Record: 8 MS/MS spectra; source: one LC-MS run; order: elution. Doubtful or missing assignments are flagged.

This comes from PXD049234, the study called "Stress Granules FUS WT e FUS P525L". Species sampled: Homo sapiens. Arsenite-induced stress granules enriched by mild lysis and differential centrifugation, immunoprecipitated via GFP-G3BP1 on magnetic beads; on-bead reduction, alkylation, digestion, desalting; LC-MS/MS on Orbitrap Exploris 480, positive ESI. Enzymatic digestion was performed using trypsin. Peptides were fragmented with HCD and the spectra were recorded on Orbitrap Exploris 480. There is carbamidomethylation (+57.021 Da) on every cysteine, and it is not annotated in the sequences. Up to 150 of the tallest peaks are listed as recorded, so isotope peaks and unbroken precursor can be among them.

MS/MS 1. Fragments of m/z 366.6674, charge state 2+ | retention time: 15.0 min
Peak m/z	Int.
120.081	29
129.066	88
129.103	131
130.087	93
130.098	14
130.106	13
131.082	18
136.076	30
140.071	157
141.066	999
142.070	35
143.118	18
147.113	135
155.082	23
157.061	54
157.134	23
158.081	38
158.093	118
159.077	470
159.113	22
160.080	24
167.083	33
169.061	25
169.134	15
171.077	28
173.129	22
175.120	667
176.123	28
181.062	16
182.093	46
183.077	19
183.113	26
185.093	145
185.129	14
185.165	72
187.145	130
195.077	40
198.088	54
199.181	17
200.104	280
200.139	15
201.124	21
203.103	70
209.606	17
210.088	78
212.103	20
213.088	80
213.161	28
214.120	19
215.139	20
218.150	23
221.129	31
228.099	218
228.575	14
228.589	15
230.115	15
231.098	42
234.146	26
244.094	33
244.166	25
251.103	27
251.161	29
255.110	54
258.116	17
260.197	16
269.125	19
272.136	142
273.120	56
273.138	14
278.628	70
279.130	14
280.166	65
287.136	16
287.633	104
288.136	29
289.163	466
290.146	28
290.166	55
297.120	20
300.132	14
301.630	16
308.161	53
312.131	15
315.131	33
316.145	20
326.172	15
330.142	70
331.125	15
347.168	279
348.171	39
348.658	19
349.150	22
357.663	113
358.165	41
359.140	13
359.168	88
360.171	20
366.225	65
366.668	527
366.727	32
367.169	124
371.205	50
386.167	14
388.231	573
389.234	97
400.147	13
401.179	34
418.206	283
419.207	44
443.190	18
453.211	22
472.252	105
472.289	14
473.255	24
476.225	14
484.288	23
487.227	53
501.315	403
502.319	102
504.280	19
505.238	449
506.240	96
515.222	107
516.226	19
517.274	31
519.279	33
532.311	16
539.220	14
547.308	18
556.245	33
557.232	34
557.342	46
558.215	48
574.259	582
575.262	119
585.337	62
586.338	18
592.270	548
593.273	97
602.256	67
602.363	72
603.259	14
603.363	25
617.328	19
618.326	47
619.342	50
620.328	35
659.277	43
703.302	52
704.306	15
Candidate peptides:
  DGAAAGDR (near certain, 98%)
PTMs: none
Calculated monoisotopic mass: 731.3198 Da
Intensity explained: 22%
Measured neutral mass: 731.320 Da
Annotation:
y1: 175.120
y2: 290.146
y3: 347.168
y4: 418.206
y4^2: 209.606
b3: 244.094
b4: 315.131
b5: 386.167
b6: 443.190
b7: 558.215
y1-NH3: 158.093
y2-H2O: 272.136
y2-NH3: 273.120
y3-NH3: 330.142
y4-NH3: 401.179
b4-H2O: 297.120
a4: 287.136
p-H2O^2: 357.663
p^2: 366.668
y1 iso1: 176.123
y2-H2O iso1: 273.138
y3 iso1: 348.171
p-H2O^2 iso1: 358.165
p^2 iso1: 367.169
y4 iso1: 419.207

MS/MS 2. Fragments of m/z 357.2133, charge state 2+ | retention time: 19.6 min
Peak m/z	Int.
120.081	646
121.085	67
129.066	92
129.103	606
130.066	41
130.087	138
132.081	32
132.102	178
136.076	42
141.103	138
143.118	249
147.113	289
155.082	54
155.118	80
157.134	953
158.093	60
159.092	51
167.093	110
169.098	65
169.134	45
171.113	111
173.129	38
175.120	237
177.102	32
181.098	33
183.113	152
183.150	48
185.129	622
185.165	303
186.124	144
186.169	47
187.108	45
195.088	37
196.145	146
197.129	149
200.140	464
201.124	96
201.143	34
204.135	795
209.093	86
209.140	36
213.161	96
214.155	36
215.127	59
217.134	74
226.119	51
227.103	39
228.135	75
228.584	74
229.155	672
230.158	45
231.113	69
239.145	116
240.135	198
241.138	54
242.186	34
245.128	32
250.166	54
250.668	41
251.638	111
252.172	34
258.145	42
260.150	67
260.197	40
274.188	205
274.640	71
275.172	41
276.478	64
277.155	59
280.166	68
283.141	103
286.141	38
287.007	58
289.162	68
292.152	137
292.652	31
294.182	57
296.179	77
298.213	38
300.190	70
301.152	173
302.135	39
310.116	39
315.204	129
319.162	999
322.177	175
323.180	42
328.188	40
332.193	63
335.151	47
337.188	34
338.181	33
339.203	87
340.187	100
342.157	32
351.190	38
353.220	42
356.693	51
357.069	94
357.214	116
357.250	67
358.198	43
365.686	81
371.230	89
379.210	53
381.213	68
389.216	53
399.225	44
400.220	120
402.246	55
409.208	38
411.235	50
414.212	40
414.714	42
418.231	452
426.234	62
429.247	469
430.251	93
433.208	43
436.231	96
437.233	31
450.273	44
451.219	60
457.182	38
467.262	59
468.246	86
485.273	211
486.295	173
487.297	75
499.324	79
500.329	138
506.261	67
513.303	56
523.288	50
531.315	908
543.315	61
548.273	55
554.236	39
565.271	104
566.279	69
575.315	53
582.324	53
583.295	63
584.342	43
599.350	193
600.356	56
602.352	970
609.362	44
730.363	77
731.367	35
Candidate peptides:
  GLDIPAK (long shot, 35%)
Measured neutral mass: 712.412 Da
Annotation:
y1: 147.113
y3: 315.204
y5: 543.315
b2: 171.113
b3: 286.141
b4: 399.225
y1-H2O: 129.103
y1-NH3: 130.087
y2-H2O: 200.140
y2-NH3: 201.124
b4-H2O: 381.213
a2: 143.118
a3: 258.145
a4: 371.230
p^2: 357.214
y2-H2O iso1: 201.143
Probable co-eluting peptide: LGLPGAGK, 2+, precursor 356.72. Ions: y2 204.135, y3 275.172, y4 332.193, y5 429.247, y7 599.350

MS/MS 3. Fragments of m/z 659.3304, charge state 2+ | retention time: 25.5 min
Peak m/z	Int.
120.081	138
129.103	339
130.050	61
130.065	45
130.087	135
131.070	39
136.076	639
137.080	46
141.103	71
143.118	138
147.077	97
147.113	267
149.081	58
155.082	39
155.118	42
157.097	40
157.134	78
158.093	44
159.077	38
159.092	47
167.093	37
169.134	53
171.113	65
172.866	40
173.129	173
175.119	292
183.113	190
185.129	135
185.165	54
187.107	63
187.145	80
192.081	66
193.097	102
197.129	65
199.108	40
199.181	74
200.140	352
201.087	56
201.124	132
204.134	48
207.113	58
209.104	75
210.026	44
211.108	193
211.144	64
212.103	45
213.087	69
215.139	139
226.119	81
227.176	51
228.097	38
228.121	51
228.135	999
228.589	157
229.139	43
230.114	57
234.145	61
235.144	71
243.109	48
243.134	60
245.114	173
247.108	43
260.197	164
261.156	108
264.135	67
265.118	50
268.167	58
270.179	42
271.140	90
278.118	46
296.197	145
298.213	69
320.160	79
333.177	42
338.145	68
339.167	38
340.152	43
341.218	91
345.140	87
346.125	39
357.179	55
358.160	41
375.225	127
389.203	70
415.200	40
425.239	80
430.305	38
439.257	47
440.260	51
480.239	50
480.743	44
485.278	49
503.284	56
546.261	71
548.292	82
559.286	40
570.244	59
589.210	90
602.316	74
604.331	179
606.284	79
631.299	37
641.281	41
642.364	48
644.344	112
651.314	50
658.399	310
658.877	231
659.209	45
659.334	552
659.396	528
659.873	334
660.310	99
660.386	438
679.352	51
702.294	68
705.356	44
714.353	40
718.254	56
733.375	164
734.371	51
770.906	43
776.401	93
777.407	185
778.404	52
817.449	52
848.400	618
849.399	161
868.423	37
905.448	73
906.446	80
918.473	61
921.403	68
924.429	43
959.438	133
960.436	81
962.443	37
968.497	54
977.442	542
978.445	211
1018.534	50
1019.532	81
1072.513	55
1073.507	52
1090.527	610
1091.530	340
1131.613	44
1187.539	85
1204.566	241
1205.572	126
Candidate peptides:
  INLEDETQDLK (near certain, 99%)
PTMs: none
Calculated monoisotopic mass: 1316.6460 Da
Intensity explained: 43%
Measured neutral mass: 1316.646 Da
Annotation:
y1: 147.113
y2: 260.197
y3: 375.225
y4: 503.284
y5: 604.331
y6: 733.375
y7: 848.400
y8: 977.442
y9: 1090.527
y10: 1204.566
b2: 228.135
b3: 341.218
y1-H2O: 129.103
y1-NH3: 130.087
y8-H2O: 959.438
y9-H2O: 1072.513
y10-NH3: 1187.539
b2-NH3: 211.108
a2: 200.140
p^2: 659.334
internal TQ-H2O: 212.103
internal LE-CO: 215.139
internal TQ: 230.114
internal LE: 243.134
internal NLE-H2O: 339.167
internal LED-H2O: 340.152
internal TQD: 345.140
internal DET: 346.125
internal NLE: 357.179
internal LED: 358.160
b2 iso1: 229.139
y6 iso1: 734.371
y7 iso1: 849.399
y8-H2O iso1: 960.436
y8 iso1: 978.445
y9-H2O iso1: 1073.507
y9 iso1: 1091.530
y10 iso1: 1205.572

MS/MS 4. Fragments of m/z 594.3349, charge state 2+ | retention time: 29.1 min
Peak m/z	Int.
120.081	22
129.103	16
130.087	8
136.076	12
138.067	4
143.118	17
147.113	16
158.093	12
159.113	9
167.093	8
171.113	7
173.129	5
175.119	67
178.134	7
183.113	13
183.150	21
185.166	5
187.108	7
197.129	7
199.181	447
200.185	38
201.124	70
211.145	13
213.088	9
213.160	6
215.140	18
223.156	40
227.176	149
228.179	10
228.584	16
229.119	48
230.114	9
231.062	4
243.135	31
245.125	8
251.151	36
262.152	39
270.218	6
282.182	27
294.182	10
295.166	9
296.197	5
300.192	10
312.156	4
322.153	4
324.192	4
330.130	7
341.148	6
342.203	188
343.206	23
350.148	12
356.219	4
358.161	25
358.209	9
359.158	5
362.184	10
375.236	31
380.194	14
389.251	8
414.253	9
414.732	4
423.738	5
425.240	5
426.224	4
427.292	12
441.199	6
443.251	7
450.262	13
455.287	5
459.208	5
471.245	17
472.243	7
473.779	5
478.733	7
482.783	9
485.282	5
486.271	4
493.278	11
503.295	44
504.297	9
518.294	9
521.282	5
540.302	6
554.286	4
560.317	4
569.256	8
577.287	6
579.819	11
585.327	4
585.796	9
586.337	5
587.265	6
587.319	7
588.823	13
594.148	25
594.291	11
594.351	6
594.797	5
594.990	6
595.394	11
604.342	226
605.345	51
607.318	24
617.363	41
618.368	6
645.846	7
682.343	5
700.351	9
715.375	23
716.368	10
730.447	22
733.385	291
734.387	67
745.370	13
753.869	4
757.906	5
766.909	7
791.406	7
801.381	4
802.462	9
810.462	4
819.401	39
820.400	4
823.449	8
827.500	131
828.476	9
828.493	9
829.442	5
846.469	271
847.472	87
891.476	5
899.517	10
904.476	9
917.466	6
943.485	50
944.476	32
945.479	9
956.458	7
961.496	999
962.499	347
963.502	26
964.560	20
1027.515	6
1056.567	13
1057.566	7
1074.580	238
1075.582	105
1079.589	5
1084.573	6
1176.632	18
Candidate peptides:
  ILDLETQLSR (near certain, 99%)
PTMs: none
Calculated monoisotopic mass: 1186.6558 Da
Intensity explained: 79%
Measured neutral mass: 1186.655 Da
Annotation:
y1: 175.119
y2: 262.152
y3: 375.236
y4: 503.295
y5: 604.342
y6: 733.385
y7: 846.469
y7^2: 423.738
y8: 961.496
y9: 1074.580
b2: 227.176
b3: 342.203
b4: 455.287
y1-NH3: 158.093
y2-NH3: 245.125
y3-NH3: 358.209
y4-H2O: 485.282
y4-NH3: 486.271
y5-H2O: 586.337
y5-NH3: 587.319
y6-H2O: 715.375
y7-NH3: 829.442
y7-H2O^2: 414.732
y8-H2O: 943.485
y8-NH3: 944.476
y9-H2O: 1056.567
b3-H2O: 324.192
a2: 199.181
a4: 427.292
p-H2O^2: 585.327
internal LS-CO: 173.129
internal LS-H2O: 183.113
internal LS: 201.124
internal LE-CO: 215.140
internal LD: 229.119
internal TQ: 230.114
internal LE: 243.135
internal ETQ-H2O: 341.148
internal DLE: 358.161
internal ETQ: 359.158
internal DLET: 459.208
internal LDLE: 471.245
internal LETQ: 472.243
a2 iso1: 200.185
b2 iso1: 228.179
b3 iso1: 343.206
y4 iso1: 504.297
y5 iso1: 605.345
y6 iso1: 734.387
y7 iso1: 847.472
y8-NH3 iso1: 945.479
y8 iso1: 962.499
y8 iso2: 963.502
y9-H2O iso1: 1057.566
y9 iso1: 1075.582
Probable co-eluting peptide: HLEINPDHPIVETLR, 3+, precursor 594.99. Ions: b2 251.151, b3 380.194, y3 389.251, b4 493.278, y4 518.294, b5 607.318, y5 617.363, y6 730.447, b7 819.401, y7 827.500, b8 956.458, y8 964.560, y9 1079.589, y10 1176.632

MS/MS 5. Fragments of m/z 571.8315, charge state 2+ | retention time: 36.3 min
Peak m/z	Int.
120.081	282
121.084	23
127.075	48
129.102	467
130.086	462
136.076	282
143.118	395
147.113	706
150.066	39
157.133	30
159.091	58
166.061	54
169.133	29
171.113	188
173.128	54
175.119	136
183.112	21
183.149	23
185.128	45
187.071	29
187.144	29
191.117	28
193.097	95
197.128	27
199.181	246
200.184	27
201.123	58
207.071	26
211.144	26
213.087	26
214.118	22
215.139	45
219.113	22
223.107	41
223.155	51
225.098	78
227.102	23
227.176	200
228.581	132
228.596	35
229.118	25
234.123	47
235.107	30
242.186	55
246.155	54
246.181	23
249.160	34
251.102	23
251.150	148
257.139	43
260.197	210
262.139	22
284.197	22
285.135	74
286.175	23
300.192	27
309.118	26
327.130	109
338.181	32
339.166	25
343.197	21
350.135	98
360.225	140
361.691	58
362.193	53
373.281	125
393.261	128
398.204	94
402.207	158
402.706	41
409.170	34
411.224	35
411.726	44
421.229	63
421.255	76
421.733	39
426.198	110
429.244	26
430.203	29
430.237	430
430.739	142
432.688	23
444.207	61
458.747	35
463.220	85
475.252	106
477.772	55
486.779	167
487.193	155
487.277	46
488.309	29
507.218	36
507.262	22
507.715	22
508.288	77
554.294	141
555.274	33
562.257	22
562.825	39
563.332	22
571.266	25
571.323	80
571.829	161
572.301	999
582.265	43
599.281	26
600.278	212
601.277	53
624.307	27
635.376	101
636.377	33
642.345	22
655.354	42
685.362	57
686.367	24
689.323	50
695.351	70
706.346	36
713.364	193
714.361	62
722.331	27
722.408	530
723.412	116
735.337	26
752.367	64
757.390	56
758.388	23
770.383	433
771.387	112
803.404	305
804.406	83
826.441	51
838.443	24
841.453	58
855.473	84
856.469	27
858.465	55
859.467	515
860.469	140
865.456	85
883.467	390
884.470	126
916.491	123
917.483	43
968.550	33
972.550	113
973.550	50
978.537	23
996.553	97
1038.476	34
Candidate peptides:
  GLLHSFDLLK (near certain, 99%)
PTMs: none
Calculated monoisotopic mass: 1141.6495 Da
Intensity explained: 59%
Measured neutral mass: 1141.648 Da
Annotation:
y1: 147.113
y2: 260.197
y3: 373.281
y4: 488.309
y5: 635.376
y6: 722.408
y7: 859.467
y7^2: 430.237
y8: 972.550
y8^2: 486.779
b2: 171.113
b3: 284.197
b4: 421.255
b5: 508.288
b6: 655.354
b7: 770.383
b8: 883.467
b9: 996.553
y1-H2O: 129.102
y1-NH3: 130.086
y2-H2O: 242.186
y7-H2O: 841.453
y7-H2O^2: 421.229
y8-H2O^2: 477.772
b7-H2O: 752.367
b8-H2O: 865.456
b9-H2O: 978.537
a2: 143.118
a4: 393.261
a8: 855.473
p-H2O^2: 562.825
p^2: 571.829
internal LL-CO: 199.181
internal DL-CO: 201.123
internal LH-CO: 223.155
internal HS: 225.098
internal LL: 227.176
internal DL: 229.118
internal SF: 235.107
internal LH: 251.150
internal LHS: 338.181
internal SFD: 350.135
internal SFDL: 463.220
internal HSFD: 487.193
imm. F: 120.081
imm. F iso1: 121.084
internal LL-CO iso1: 200.184
y7-H2O^2 iso1: 421.733
y7^2 iso1: 430.739
y8^2 iso1: 487.277
p-H2O^2 iso1: 563.332
y5 iso1: 636.377
y6 iso1: 723.412
b7 iso1: 771.387
a8 iso1: 856.469
y7 iso1: 860.469
b8 iso1: 884.470
y8 iso1: 973.550

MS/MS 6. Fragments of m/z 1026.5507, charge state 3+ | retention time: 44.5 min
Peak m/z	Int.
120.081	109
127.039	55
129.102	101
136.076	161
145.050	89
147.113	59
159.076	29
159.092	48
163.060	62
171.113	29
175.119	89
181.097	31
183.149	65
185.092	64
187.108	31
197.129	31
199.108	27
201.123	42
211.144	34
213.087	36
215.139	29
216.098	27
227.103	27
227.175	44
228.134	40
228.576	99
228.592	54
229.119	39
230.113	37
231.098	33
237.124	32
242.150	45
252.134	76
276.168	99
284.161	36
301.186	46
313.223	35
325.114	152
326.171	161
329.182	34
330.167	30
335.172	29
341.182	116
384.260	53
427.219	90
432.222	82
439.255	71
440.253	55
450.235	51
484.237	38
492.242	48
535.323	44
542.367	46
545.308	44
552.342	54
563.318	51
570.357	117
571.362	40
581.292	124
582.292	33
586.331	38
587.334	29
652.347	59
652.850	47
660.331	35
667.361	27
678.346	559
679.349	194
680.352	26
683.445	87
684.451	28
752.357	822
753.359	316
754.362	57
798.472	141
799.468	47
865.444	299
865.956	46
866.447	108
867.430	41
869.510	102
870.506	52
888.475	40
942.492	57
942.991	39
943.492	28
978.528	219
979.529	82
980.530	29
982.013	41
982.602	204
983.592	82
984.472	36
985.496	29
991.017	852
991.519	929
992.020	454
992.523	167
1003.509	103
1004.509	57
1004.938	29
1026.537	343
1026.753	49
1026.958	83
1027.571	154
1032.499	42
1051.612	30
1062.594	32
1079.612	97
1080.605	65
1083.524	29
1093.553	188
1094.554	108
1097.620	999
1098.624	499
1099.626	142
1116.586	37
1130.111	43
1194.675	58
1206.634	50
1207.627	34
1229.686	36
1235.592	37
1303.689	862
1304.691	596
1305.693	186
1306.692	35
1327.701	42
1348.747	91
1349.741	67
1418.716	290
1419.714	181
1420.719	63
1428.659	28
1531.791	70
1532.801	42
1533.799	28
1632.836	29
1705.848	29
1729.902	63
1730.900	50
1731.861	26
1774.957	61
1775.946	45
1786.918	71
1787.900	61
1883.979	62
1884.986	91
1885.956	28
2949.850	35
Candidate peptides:
  KLAASVLDALDPPGPTLDPLDLLPYSETR (near certain, 99%)
PTMs: none
Calculated monoisotopic mass: 3076.6332 Da
Intensity explained: 75%
Measured neutral mass: 3076.630 Da
Annotation:
y1: 175.119
y2: 276.168
y4: 492.242
y6: 752.357
y7: 865.444
y8: 978.528
y9: 1093.553
y10: 1206.634
y11: 1303.689
y11^2: 652.347
y12: 1418.716
y13: 1531.791
y14: 1632.836
y15: 1729.902
y16: 1786.918
y17: 1883.979
y17^2: 942.492
y18^2: 991.017
b3: 313.223
b4: 384.260
b6: 570.357
b7: 683.445
b8: 798.472
b9: 869.510
b10: 982.602
b11: 1097.620
b12: 1194.675
b14: 1348.747
b18: 1774.957
y18-H2O^2: 982.013
b11-H2O: 1079.612
a6: 542.367
internal AS: 159.076
internal PT-CO: 171.113
internal PT-H2O: 181.097
internal PL-CO: 183.149
internal DP-CO: 185.092
internal SV: 187.108
internal TL-H2O: 197.129
internal PT: 199.108
internal LD-CO: 201.123
internal PL: 211.144
internal DP: 213.087
internal TL: 215.139
internal LL: 227.175
internal LD: 229.119
internal AAS: 230.113
internal ET: 231.098
internal PPG: 252.134
internal LDP: 326.171
internal AASV: 329.182
internal TLD: 330.167
internal PTLD: 427.219
internal LDPL: 439.255
internal PPGPT: 450.235
internal PLDLL: 552.342
internal PPGPTL: 563.318
internal PGPTLD: 581.292
imm. Y: 136.076
b6 iso1: 571.362
internal PGPTLD iso1: 582.292
y11^2 iso1: 652.850
b7 iso1: 684.451
y6 iso1: 753.359
y6 iso2: 754.362
y7 iso1: 866.447
b9 iso1: 870.506
y17^2 iso1: 942.991
y17^2 iso2: 943.492
y8 iso1: 979.529
y8 iso2: 980.530
y18^2 iso1: 991.519
y18^2 iso2: 992.020
y18^2 iso3: 992.523
y9 iso1: 1094.554
b11 iso1: 1098.624
b11 iso2: 1099.626
y10 iso1: 1207.627
y11 iso1: 1304.691
y11 iso2: 1305.693
y11 iso3: 1306.692
b14 iso1: 1349.741
y12 iso1: 1419.714
y12 iso2: 1420.719
y13 iso1: 1532.801
y13 iso2: 1533.799
y15 iso1: 1730.900
b18 iso1: 1775.946
y17 iso1: 1884.986

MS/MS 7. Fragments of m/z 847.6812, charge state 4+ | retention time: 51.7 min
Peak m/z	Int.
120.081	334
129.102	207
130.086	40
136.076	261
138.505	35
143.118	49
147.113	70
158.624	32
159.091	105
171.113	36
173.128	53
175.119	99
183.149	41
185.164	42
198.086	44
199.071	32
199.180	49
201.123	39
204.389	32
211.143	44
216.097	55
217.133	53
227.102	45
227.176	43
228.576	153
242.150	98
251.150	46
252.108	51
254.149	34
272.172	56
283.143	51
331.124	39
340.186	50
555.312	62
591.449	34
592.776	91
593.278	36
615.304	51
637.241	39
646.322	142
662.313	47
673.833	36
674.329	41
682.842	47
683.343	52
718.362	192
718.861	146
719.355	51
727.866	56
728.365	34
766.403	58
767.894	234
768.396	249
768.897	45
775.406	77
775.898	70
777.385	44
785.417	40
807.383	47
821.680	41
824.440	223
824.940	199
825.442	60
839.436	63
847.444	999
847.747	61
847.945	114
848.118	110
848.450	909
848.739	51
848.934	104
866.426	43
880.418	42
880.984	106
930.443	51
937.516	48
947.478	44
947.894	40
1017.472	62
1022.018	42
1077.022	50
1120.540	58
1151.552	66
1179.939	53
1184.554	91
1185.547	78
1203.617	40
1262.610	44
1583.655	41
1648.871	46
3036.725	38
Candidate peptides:
  NHELSGLNKEELAVLLLQSDPFFM(+15.99)PEICK (very likely, 90%)
PTMs: oxidation on M24
Calculated monoisotopic mass: 3386.6891 Da
Intensity explained: 35%
Measured neutral mass: 3386.696 Da
Annotation:
y1: 147.113
y5: 646.322
y9: 1184.554
y9^2: 592.776
b2: 252.108
b12^2: 682.842
b13^2: 718.362
b14^2: 767.894
b15^2: 824.440
b16^2: 880.984
b17^2: 937.516
y1-H2O: 129.102
y1-NH3: 130.086
y9-CH4SO: 1120.540
b12-H2O^2: 673.833
b12-NH3^2: 674.329
internal QSD: 331.124
internal PEI: 340.186
imm. F: 120.081
y9^2 iso1: 593.278
b12^2 iso1: 683.343
b13^2 iso1: 718.861
b14^2 iso1: 768.396
b14^2 iso2: 768.897
b15^2 iso1: 824.940
b15^2 iso2: 825.442
y9 iso1: 1185.547

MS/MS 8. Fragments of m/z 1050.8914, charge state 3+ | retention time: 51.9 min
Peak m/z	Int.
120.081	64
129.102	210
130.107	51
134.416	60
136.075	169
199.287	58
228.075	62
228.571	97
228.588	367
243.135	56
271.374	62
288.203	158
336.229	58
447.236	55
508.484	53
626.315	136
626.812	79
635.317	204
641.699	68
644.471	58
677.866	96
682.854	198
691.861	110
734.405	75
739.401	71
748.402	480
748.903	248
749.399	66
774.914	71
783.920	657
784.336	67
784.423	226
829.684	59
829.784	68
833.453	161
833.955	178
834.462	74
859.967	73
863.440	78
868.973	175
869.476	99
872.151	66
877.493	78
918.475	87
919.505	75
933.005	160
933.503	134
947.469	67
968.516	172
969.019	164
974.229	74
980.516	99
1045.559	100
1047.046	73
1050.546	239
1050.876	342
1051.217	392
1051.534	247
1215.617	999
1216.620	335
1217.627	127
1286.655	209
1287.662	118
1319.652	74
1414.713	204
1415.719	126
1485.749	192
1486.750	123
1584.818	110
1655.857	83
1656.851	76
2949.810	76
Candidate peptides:
  ELAGLHHSLSHSLLAVAQAPEATVLEAETR (very likely, 90%)
PTMs: none
Calculated monoisotopic mass: 3149.6469 Da
Intensity explained: 62%
Measured neutral mass: 3149.652 Da
Annotation:
y11: 1215.617
y12: 1286.655
y13: 1414.713
y14: 1485.749
y15: 1584.818
y16: 1655.857
b2: 243.135
b12^2: 635.317
b13^2: 691.861
b14^2: 748.402
b15^2: 783.920
b16^2: 833.453
b17^2: 868.973
b18^2: 933.005
b19^2: 968.516
b12-H2O^2: 626.315
b13-H2O^2: 682.854
b14-H2O^2: 739.401
b15-H2O^2: 774.914
b17-H2O^2: 859.967
b12-H2O^2 iso1: 626.812
b14^2 iso1: 748.903
b14^2 iso2: 749.399
b15^2 iso1: 784.423
b16^2 iso1: 833.955
b16^2 iso2: 834.462
b17^2 iso1: 869.476
b18^2 iso1: 933.503
b19^2 iso1: 969.019
y11 iso1: 1216.620
y11 iso2: 1217.627
y12 iso1: 1287.662
y13 iso1: 1415.719
y14 iso1: 1486.750
y16 iso1: 1656.851